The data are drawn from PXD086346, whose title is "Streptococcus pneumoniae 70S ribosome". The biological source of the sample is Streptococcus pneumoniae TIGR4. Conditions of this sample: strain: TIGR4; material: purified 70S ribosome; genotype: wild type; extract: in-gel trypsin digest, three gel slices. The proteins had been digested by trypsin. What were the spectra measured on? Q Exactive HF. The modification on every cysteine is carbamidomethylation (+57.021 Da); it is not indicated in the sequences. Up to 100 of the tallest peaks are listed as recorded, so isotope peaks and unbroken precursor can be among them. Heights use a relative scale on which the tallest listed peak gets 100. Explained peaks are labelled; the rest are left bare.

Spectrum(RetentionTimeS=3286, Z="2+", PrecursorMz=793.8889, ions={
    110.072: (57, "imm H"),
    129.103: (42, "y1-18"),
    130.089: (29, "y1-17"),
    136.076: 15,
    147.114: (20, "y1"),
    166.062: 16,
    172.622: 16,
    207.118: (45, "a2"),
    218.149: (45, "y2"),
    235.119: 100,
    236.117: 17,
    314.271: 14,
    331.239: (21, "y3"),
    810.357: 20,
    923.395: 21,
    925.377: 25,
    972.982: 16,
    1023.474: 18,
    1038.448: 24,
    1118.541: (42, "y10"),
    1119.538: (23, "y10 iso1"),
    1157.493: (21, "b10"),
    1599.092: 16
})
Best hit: SFPHTDDEVEVIAK
Confidence in the match: 90%
PTMs: none | Chemical formula: C70H107N17O25 | Precursor error: +0.5 ppm | Cleavages seen: 5 of 13 | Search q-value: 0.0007 | From protein: Uncharacterized protein (SP_1145, A0A0H2UQ82) | Taxon: Streptococcus pneumoniae | Observed mass: 1585.763 Da